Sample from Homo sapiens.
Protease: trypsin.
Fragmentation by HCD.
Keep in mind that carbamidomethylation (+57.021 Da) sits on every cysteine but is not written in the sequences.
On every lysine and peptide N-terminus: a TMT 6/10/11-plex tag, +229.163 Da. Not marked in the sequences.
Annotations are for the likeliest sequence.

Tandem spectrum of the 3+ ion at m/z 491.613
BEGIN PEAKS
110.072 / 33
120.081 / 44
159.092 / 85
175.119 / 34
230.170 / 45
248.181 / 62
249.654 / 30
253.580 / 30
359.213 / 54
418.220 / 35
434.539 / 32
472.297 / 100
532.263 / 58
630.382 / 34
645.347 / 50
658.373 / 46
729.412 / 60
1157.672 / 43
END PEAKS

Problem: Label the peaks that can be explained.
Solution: 472.297 is b2 | 159.092 is W immonium | 729.412 is b4 | 532.263 is y4 | 359.213 is b1 | 645.347 is y5 | 658.373 is b3 | 230.170 is whole tag | 418.220 is y3 | 175.119 is y1 | 630.382 is a3

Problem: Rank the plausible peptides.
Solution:
1. ELWAVLNGWR (99%)

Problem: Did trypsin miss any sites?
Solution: No.

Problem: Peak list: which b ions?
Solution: b1, b2, b3 and b4.

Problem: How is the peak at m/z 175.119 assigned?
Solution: mz=175.119; ion=y1; description=the last residue (R), charge 1+